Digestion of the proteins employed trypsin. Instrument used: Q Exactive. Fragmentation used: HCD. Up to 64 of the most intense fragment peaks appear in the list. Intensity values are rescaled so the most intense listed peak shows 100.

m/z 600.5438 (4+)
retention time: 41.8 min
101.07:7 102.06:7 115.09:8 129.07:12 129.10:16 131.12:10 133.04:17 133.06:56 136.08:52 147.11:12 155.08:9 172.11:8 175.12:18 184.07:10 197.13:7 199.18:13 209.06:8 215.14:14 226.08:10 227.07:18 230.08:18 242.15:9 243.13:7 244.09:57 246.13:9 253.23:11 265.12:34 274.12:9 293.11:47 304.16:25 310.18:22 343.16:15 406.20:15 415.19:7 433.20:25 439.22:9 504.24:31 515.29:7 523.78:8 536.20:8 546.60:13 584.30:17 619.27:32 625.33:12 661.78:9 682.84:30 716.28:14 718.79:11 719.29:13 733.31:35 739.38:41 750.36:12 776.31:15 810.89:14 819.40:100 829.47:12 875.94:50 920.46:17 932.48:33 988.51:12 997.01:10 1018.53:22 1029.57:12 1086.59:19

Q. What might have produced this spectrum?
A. DQYELLC(+57.02)LDNTRKPVDEYK
Confidence: 99%
Competing matches: none

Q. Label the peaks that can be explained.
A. 147.11 y1+, 310.18 y2+, 439.22 y3+, 750.36 y6+, 625.33 y10++, 682.84 y11++, 739.38 y12++, 819.40 y13++, 546.60 y13+++, 875.94 y14++, 584.30 y14+++, 932.48 y15++, 997.01 y16++, 244.09 b2+, 536.20 b4+, 129.10 y1-H2O+, 810.89 y13-NH3++, 226.08 b2-H2O+, 227.07 b2-NH3+, 197.13 int. PV, 215.14 int. EL-CO, 230.08 int. DN, 243.13 int. EL, 246.13 int. LC(+57.02)-CO, 265.12 int. YE-CO, 274.12 int. LC(+57.02), 293.11 int. YE, 343.16 int. LDN, 406.20 int. YEL, 101.07 Imm-Q, 102.06 Imm-E, 133.04 Imm-C(cam), 136.08 Imm-Y

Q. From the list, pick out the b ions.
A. b2 and b4.